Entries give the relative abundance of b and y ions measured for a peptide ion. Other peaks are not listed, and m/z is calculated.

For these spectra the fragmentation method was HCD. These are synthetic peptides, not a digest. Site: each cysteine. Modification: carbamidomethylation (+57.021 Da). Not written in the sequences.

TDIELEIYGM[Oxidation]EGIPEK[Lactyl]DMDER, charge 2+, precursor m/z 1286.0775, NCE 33
175.1190 277 y1
304.1616 571 y2
330.1660 144 b3
419.1885 77 y3
459.2086 287 b4
550.2289 181 y4
572.2926 122 b5
665.2559 93 y5
701.3352 208 b6
865.3720 151 y6
1091.4674 999 y8
1261.5729 89 y10
1594.6724 82 y13

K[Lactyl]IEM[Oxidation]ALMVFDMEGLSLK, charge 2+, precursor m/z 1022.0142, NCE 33
147.1128 487 y1
260.1969 477 y2
314.2074 156 b2
347.2289 96 y3
460.3130 355 y4
517.3344 999 y5
892.4445 225 y8
1039.5128 189 y9

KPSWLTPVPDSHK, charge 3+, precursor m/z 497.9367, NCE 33
147.1128 152 y1
157.0972 64 b3^2
226.1550 59 b2
284.1717 90 y2
292.1454 138 y5^2
357.2027 51 b6^2
371.2037 227 y3
390.2060 52 y7^2
405.7291 28 b7^2
486.2307 69 y4
499.2664 86 b4
583.2834 999 y5
612.3504 197 b5
682.3519 61 y6
682.3539 61 y12^2
713.3981 495 b6
779.4046 185 y7
880.4523 197 y8
909.5193 40 b8

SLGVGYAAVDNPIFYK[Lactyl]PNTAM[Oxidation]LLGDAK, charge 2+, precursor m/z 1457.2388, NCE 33
147.1128 58 y1
201.1234 116 b2
218.1499 273 y2
258.1448 218 b3
333.1768 32 y3
357.2133 67 b4
390.1983 296 y4
414.2347 50 b5
503.2824 202 y5
577.2980 28 b6
616.3665 177 y6
648.3351 100 b7
719.3723 111 b8
763.4019 124 y7
818.4407 58 b9
834.4390 93 y8
933.4677 86 b10
935.4866 84 y9
1047.5105 35 b11
1049.5295 46 y10
1146.5823 999 y11
1346.6985 257 y12
1509.7617 90 y13
1656.8302 82 y14
1866.9670 35 y16

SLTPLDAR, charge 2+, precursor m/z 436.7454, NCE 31
175.1190 209 y1
201.1234 689 b2
237.6372 5 y4^2
246.1561 529 y2
286.1635 544 y5^2
302.1711 141 b3
336.6874 215 y6^2
361.1830 137 y3
399.2238 9 b4
474.2671 148 y4
512.3079 9 b5
571.3198 999 y5
627.3348 1 b6
672.3675 430 y6
698.3719 2 b7

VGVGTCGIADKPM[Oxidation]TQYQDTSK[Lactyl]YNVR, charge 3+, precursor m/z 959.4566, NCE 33
157.0972 535 b2
175.1190 727 y1
313.1870 190 b4
388.2303 250 y3
414.2347 176 b5
551.2936 234 y4
751.4097 269 y5
838.4418 497 y6
909.9200 540 y14^2
939.4894 855 y7
973.9675 299 y15^2
1054.5164 791 y8
1066.9995 250 y17^2
1123.5415 173 y18^2
1182.5750 999 y9
1345.6383 719 y10
1403.6658 477 b14
1818.8326 364 y14

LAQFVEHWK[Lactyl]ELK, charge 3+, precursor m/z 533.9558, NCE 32
185.1284 999 b2
260.1969 912 y2
313.1870 197 b3
389.2395 210 y3
456.7505 462 y6^2
460.2554 69 b4
521.2719 211 y7^2
570.8060 191 y8^2
589.3555 320 y4
644.3402 828 y9^2
688.3665 20 b6
708.3695 202 y10^2
727.3774 57 b11^2
743.8881 556 y11^2
775.4349 601 y5
912.4938 285 y6
1041.5364 449 y7
1140.6047 415 y8
1287.6732 164 y9
1340.6633 34 b10